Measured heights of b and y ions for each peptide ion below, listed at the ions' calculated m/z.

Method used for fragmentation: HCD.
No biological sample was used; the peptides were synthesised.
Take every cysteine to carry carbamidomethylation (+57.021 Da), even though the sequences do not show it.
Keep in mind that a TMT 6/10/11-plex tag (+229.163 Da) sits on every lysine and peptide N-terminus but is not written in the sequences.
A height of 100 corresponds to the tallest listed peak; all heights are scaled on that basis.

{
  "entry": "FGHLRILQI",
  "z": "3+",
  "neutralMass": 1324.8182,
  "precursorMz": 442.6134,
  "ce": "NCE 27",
  "data": [[132.102, 17, "y1"], [260.160, 2, "y2"], [286.163, 13, "b3²⁺"], [377.239, 1, "b1"], [420.756, 17, "b5²⁺"], [434.260, 9, "b2"], [477.298, 18, "b6²⁺"], [533.840, 77, "b7²⁺"], [571.319, 6, "b3"], [597.869, 100, "b8²⁺"], [642.430, 3, "y5"], [755.514, 4, "y6"]]
}

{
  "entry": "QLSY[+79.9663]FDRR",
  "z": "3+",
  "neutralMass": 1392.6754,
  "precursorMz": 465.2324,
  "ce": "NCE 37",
  "data": [[120.081, 21, "immonium F"], [166.114, 100, "y2²⁺"], [175.119, 56, "y1"], [223.627, 16, "y3²⁺"], [297.161, 13, "y4²⁺"], [331.220, 18, "y2"], [358.229, 53, "b1"], [471.313, 23, "b2"], [518.734, 15, "y7²⁺"], [558.345, 25, "b3"], [610.289, 9, "b7²⁺"], [801.375, 6, "b4"], [923.377, 8, "y6"], [1036.461, 6, "y7"], [1063.470, 9, "b6"]]
}

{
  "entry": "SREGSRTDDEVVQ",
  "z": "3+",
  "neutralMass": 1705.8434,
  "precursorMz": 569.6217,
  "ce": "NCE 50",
  "data": [[147.076, 100, "y1"], [237.155, 10, "b2²⁺"], [246.145, 9, "y2"], [301.677, 4, "b3²⁺"], [317.202, 7, "b1"], [330.187, 3, "b4²⁺"], [373.703, 3, "b5²⁺"], [451.754, 7, "b6²⁺"], [473.303, 3, "b2"], [502.278, 7, "b7²⁺"], [559.791, 37, "b8²⁺"], [617.305, 52, "b9²⁺"], [681.826, 4, "b10²⁺"], [746.399, 3, "b5"]]
}

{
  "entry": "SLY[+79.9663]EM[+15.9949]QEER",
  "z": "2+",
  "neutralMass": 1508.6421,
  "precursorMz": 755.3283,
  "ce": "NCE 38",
  "data": [[175.119, 100, "y1"], [304.162, 96, "y2"], [317.202, 42, "b1"], [430.286, 34, "b2"], [433.204, 13, "y3"], [561.263, 17, "y4"], [673.316, 28, "b3"], [802.359, 45, "b4"], [949.394, 5, "b5"], [1077.453, 3, "b6"]]
}

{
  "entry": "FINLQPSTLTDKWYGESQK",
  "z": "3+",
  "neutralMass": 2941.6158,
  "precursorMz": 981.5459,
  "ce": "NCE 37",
  "data": [[376.276, 49, "y1"], [377.239, 97, "b1"], [490.323, 51, "b2"], [504.334, 14, "y2"], [591.366, 36, "y3"], [604.366, 95, "b3"], [717.450, 64, "b4"], [720.409, 13, "y4"], [742.419, 68, "y8²⁺"], [777.430, 53, "y5"], [799.933, 6, "y9²⁺"], [845.508, 100, "b5"], [850.456, 12, "y10²⁺"], [906.998, 4, "y11²⁺"], [909.032, 10, "b12²⁺"], [940.494, 41, "y6"], [957.522, 6, "y12²⁺"], [1001.038, 4, "y13²⁺"], [1029.593, 5, "b7"], [1049.565, 47, "y14²⁺"], [1083.604, 6, "b14²⁺"], [1113.594, 8, "y15²⁺"], [1126.573, 24, "y7"], [1130.641, 9, "b8"], [1170.136, 3, "y16²⁺"], [1176.636, 5, "b16²⁺"], [1227.157, 5, "y17²⁺"], [1243.725, 4, "b9"], [1283.699, 4, "y18²⁺"], [1284.181, 6, "b18²⁺"], [1459.799, 12, "b11"], [1483.831, 8, "y8"], [1598.858, 4, "y9"], [1699.906, 5, "y10"]]
}

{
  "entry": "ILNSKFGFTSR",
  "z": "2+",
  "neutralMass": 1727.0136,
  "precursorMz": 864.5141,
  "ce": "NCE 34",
  "data": [[175.119, 43, "y1"], [262.151, 12, "y2"], [343.254, 100, "b1"], [363.199, 10, "y3"], [456.338, 39, "b2"], [507.839, 8, "b5²⁺"], [510.267, 7, "y4"], [536.311, 4, "y7²⁺"], [567.289, 17, "y5"], [570.381, 28, "b3"], [579.827, 4, "y8²⁺"], [581.373, 6, "b6²⁺"], [609.884, 10, "b7²⁺"], [636.849, 4, "y9²⁺"], [657.413, 17, "b4"], [683.418, 13, "b8²⁺"], [693.391, 16, "y10²⁺"], [714.357, 21, "y6"], [733.942, 8, "b9²⁺"], [777.458, 10, "b10²⁺"], [1014.671, 11, "b5"], [1071.615, 13, "y7"], [1158.647, 21, "y8"], [1161.740, 6, "b6"], [1218.761, 6, "b7"], [1272.690, 39, "y9"], [1365.829, 4, "b8"], [1385.774, 66, "y10"]]
}

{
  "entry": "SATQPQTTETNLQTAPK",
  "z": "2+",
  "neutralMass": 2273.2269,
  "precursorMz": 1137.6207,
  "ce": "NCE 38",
  "data": [[317.202, 12, "b1"], [376.276, 12, "y1"], [388.239, 17, "b2"], [473.328, 100, "y2"], [489.287, 28, "b3"], [544.366, 18, "y3"], [617.346, 56, "b4"], [645.413, 16, "y4"], [714.398, 2, "b5"], [773.472, 8, "y5"], [842.457, 11, "b6"], [943.505, 6, "b7"], [1000.599, 3, "y7"], [1044.552, 3, "b8"], [1101.646, 4, "y8"], [1173.595, 4, "b9"], [1230.689, 2, "y9"], [1274.643, 2, "b10"], [1331.737, 1, "y10"], [1388.686, 3, "b11"], [1432.785, 1, "y11"], [1501.770, 1, "b12"], [1657.896, 2, "y13"]]
}

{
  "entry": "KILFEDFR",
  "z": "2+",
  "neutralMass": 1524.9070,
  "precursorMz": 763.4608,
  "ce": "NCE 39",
  "data": [[175.119, 16, "y1"], [322.187, 100, "y2"], [437.214, 5, "y3"], [480.836, 2, "b4²⁺"], [545.357, 2, "b5²⁺"], [587.428, 15, "b1"], [602.871, 11, "b6²⁺"], [676.405, 1, "b7²⁺"], [700.512, 7, "b2"], [713.325, 1, "y5"], [813.596, 5, "b3"], [826.409, 1, "y6"], [939.493, 1, "y7"], [960.665, 3, "b4"], [1089.707, 2, "b5"], [1204.734, 13, "b6"], [1351.803, 1, "b7"]]
}

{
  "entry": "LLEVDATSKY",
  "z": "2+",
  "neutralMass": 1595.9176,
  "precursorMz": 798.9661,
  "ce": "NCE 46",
  "data": [[343.254, 100, "b1"], [456.338, 43, "b2"], [539.339, 11, "y2"], [585.381, 50, "b3"], [626.371, 10, "y3"], [684.449, 7, "b4"], [798.456, 9, "y5"], [799.476, 34, "b5"], [870.513, 5, "b6"], [913.483, 4, "y6"], [971.561, 2, "b7"], [1012.551, 2, "y7"]]
}

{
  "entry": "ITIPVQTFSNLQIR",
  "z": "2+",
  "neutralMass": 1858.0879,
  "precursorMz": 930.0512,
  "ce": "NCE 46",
  "data": [[175.119, 37, "y1"], [288.203, 7, "y2"], [343.254, 100, "b1"], [416.262, 4, "y3"], [444.302, 100, "b2"], [557.386, 46, "b3"], [643.389, 4, "y5"], [654.439, 4, "b4"], [730.421, 5, "y6"], [753.507, 13, "b5"], [877.489, 5, "y7"], [881.566, 3, "b6"], [978.537, 4, "y8"], [982.613, 1, "b7"], [1106.595, 3, "y9"], [1205.664, 2, "y10"], [1302.716, 10, "y11"], [1415.801, 1, "y12"], [1516.848, 1, "y13"]]
}